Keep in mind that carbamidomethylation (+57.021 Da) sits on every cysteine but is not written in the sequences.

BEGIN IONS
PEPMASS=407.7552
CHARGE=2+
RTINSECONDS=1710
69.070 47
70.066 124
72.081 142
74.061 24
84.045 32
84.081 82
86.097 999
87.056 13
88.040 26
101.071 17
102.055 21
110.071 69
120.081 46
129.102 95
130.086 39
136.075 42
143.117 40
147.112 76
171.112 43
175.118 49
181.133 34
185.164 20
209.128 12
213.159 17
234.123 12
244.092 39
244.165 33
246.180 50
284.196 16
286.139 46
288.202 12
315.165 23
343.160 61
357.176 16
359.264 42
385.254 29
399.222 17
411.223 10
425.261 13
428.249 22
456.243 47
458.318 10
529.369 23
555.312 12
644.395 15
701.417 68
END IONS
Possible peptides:
* IGDAVLVK: near certain
Chemical formula: C37H67N9O11; Matched intensity: 75%; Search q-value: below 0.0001; Source protein: FAD-binding FR-type domain-containing protein (PTTT1_LOCUS34987, A0A8J9SAR5); Species: Phaeodactylum tricornutum; Precursor neutral mass: 813.496 Da; Order taken from the database: none
Ion assignments:
y1 147.112
y2 246.180
y3 359.264
y5 529.369
y6 644.395
y7 701.417
b2 171.112
b3 286.139
b4 357.176
b5 456.243
y1-H2O 129.102
y1-NH3 130.086
a2 143.117
a5 428.249
int VL-CO 185.164
int VL 213.159
int GDA 244.092
int AVL 284.196
int GDAV 343.160
int DAVL 399.222
immonium V 72.081
immonium K-NH3 84.081
immonium L/I 86.097
immonium D 88.040

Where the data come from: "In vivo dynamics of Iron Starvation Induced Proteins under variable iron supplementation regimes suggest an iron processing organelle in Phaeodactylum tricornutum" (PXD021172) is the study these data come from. This one is from Phaeodactylum tricornutum. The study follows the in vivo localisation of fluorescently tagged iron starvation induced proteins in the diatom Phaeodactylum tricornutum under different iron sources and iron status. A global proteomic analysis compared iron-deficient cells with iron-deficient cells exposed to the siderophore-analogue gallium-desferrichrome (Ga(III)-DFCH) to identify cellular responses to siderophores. The sample: material: cells. Proteolysis: trypsin. For these measurements the instrument was Q Exactive Plus.